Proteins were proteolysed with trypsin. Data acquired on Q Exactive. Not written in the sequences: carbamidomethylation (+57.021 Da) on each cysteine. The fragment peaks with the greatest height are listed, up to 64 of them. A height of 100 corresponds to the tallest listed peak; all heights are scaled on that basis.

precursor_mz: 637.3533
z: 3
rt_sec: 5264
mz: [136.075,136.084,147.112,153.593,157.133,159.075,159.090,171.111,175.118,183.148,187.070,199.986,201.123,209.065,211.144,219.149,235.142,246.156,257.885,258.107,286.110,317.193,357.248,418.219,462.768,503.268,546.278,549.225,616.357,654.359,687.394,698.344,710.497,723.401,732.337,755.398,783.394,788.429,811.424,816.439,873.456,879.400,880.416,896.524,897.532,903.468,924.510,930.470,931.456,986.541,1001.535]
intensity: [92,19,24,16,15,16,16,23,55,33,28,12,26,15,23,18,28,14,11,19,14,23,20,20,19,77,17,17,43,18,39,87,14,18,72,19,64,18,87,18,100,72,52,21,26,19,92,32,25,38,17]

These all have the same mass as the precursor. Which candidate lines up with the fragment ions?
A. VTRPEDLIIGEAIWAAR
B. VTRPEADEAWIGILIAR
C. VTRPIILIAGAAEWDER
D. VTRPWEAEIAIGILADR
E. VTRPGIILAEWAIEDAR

VTRPEDLIIGEAIWAAR, listed as A. The counts of b and y ions that match are 14 for A, 4 for B, 2 for C, 2 for D and 3 for E.

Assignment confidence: very high
What each peak is: 873.456 is y8; 924.510 is b8; 698.344 is b6; 811.424 is b7; 503.268 is y4; 175.118 is y1; 616.357 is y5; 687.394 is y6; 986.541 is y9; 187.070 is int GE; 201.123 is b2; 171.111 is int IG; 317.193 is y3; 896.524 is a8; 462.768 is b8^2; 258.107 is int GEA; 816.439 is y7; 788.429 is b14-H2O^2; 159.075 is int GE-CO; 159.090 is imm. W; 246.156 is y2
Likely interfering peptide: ERSPIAEFVFGEQWGR [z=3] - 418.219 is y3; 546.278 is y4; 654.359 is b6; 732.337 is y6; 783.394 is b7; 930.470 is b8